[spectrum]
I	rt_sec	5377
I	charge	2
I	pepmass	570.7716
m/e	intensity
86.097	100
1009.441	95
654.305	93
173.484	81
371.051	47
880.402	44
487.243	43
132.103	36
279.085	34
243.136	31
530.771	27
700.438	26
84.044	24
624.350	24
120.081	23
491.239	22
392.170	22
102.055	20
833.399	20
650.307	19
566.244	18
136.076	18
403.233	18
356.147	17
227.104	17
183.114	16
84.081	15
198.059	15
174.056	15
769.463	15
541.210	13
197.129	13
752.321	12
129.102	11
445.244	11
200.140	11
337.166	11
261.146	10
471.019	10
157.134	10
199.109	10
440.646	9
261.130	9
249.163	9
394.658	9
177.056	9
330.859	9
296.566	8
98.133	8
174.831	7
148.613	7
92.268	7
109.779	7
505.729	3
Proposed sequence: M(ox)MLVYPEEL
Match confidence: low
Other possibilities: MM(ox)LVYPEEL (low)
From protein: Telomere-associated protein RIF1 (RIF1, Q5UIP0)
Organism: Homo sapiens
Neutral mass: 1139.529 Da
Fragment matches (best match): {"86.097": "imm L/I", "1009.441": "b8", "654.305": "b5", "880.402": "b7", "487.243": "y4", "132.103": "y1", "279.085": "b2", "243.136": "y2-H2O", "84.044": "imm E-H2O", "491.239": "b4", "392.170": "b3", "102.055": "imm E", "650.307": "y5", "136.076": "imm Y", "356.147": "internal PEE", "227.104": "internal PE", "261.146": "y2", "199.109": "internal PE-CO"}

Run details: Source organism: Homo sapiens. Sample details: run type: fraction series; strain: SK-N-MC expressing HLA-A*02:01; material: cells; health: Ewing sarcoma; treatment: untreated; extract: HLA class I peptides (bb7.2 immunoprecipitation); fraction: 2. Enzyme field: none; sample not digested. The spectra were recorded on Orbitrap Fusion.